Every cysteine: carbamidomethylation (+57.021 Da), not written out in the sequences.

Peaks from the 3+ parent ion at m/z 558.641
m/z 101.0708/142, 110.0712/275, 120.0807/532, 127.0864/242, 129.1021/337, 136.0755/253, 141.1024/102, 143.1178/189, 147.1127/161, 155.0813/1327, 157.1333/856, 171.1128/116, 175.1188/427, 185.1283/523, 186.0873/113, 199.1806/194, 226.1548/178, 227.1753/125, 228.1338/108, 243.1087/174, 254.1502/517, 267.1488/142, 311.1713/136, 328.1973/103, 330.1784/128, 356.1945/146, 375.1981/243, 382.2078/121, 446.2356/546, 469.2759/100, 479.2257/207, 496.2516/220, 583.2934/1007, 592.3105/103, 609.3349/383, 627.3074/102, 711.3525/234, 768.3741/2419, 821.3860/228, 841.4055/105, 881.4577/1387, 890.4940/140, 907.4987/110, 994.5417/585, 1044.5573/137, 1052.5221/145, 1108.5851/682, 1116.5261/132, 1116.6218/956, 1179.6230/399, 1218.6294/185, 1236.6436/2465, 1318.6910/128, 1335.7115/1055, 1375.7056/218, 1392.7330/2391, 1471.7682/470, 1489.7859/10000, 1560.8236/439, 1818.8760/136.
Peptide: IAPGVGANLLGQHAAER
Conf.: near certain, 99%
Mods: none; Elemental formula: C72H120N24O22; Matched intensity: 86%; Bonds covered: 15 of 16; Measured neutral mass: 1672.901 Da
What each peak is: 101.0708 = imm. Q, 110.0712 = imm. H, 127.0864 = int PG-CO, 143.1178 = int LG-CO, 155.0813 = int PG, 157.1333 = a2, 171.1128 = int LG, 175.1188 = y1, 185.1283 = b2, 186.0873 = int AN, 199.1806 = int LL-CO, 227.1753 = int LL, 228.1338 = int NL, 243.1087 = int GAN, 254.1502 = int PGV, 311.1713 = int PGVG, 356.1945 = int GANL, 375.1981 = y3, 382.2078 = int PGVGA, 446.2356 = y4, 496.2516 = int PGVGAN, 583.2934 = y5, 711.3525 = y6, 768.3741 = y7, 881.4577 = y8, 994.5417 = y9, 1108.5851 = y10, 1179.6230 = y11, 1218.6294 = y12-H2O, 1236.6436 = y12, 1318.6910 = y13-NH3, 1335.7115 = y13, 1375.7056 = y14-NH3, 1392.7330 = y14, 1471.7682 = y15-H2O, 1489.7859 = y15, 1560.8236 = y16

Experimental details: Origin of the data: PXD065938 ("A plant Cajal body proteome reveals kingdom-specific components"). Biological source: Nicotiana benthamiana. Sample details: material: leaf nuclear fractions and isolated Cajal bodies; extract: fluorescence-activated sorted nuclei and particles, crosslink reversed; method: label-free, Orbitrap Exploris 480, top20 HCD; pooled peak list. The protease used was trypsin. The peak lists were processed by MaxQuant, which moves fragments of known charge to their 1+ m/z.